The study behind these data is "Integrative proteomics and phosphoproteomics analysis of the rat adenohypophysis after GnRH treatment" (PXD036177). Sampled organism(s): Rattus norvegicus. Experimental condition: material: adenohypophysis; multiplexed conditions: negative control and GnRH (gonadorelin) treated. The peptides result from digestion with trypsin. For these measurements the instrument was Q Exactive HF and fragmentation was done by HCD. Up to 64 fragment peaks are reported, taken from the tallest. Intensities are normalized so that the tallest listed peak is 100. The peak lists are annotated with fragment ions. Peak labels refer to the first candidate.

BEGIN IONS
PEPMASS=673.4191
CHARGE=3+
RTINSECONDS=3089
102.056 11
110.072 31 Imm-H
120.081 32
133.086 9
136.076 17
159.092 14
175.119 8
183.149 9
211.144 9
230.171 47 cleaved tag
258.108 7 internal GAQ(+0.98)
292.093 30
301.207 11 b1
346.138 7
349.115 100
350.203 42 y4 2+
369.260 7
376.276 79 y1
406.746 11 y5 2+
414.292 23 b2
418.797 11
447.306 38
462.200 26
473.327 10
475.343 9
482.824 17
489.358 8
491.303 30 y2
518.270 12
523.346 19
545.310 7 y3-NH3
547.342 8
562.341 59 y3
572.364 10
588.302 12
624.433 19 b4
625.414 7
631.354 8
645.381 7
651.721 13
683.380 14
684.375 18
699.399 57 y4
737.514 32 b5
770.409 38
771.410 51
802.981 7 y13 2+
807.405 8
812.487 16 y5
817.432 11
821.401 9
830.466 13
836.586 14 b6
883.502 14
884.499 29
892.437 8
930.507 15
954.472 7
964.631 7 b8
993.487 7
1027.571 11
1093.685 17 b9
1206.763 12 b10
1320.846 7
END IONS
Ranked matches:
* (+229.16)-ALPLIVGAQ(+0.98)LIHADK(+229.16)	high
Chemical formula: C88[13C]8H162N20[15N]2O24; Monoisotopic mass: 2017.2341 Da; Bonds covered: 12 of 14; From protein: Heterochromatin protein 1-binding protein 3 (Hp1bp3, Q6P747); Residues: 15-29; Protein's organism: Rattus norvegicus